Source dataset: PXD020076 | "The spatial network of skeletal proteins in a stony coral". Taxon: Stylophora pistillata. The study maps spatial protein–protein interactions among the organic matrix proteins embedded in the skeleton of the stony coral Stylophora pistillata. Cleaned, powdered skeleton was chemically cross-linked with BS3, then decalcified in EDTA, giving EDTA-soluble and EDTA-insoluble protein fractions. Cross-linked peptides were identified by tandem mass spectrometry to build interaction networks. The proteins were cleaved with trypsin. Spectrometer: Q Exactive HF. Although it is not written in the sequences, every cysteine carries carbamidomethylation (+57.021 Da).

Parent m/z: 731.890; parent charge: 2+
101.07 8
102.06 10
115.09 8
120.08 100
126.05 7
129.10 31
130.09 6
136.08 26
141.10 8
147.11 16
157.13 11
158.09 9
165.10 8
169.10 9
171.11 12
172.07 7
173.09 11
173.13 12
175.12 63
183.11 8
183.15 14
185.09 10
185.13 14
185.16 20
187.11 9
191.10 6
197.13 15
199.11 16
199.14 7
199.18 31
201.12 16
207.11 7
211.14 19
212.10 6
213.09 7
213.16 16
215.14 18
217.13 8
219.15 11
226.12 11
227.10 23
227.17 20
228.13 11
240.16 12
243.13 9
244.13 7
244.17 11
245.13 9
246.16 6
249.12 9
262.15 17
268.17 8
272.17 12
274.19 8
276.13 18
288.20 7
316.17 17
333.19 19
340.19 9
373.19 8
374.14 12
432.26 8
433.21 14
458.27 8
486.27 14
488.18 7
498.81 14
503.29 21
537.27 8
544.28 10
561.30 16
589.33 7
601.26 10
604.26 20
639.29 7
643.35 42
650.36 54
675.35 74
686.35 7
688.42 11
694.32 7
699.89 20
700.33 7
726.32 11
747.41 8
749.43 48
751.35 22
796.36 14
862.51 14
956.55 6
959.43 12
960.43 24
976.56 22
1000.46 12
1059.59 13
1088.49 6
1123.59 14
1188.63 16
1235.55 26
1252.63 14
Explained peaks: 120.08 imm F | 675.35 y12²⁺ | 175.12 y1 | 650.36 y6 | 749.43 y7 | 643.35 y12-CH4SO²⁺ | 976.56 y9 | 503.29 y5 | 699.89 prec-CH4SO²⁺ | 211.14 b2 | 333.19 y3 | 1188.63 y11-CH4SO | 1252.63 y11 | 183.15 a2 | 1123.59 y10 | 862.51 y8 | 486.27 y5-NH3 | 1059.59 y10-CH4SO | 374.14 int PEM(+15.99) | 601.26 b5 | 102.06 imm E | 158.09 y1-NH3 | 340.19 b3 | 432.26 y4 | 537.27 b5-CH4SO | 488.18 int PEM(+15.99)N | 700.33 int PEM(+15.99)NLV | 246.16 y2
Suggested sequence: IPEM(+15.99)NLVFAVSAR
Confidence: confident
Modifications: oxidation on M4 | Chemical formula: C65H107N17O19S | Calculated monoisotopic mass: 1461.7650 Da | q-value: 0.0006 | Species: Stylophora pistillata | Order not fixed by the main ion series: none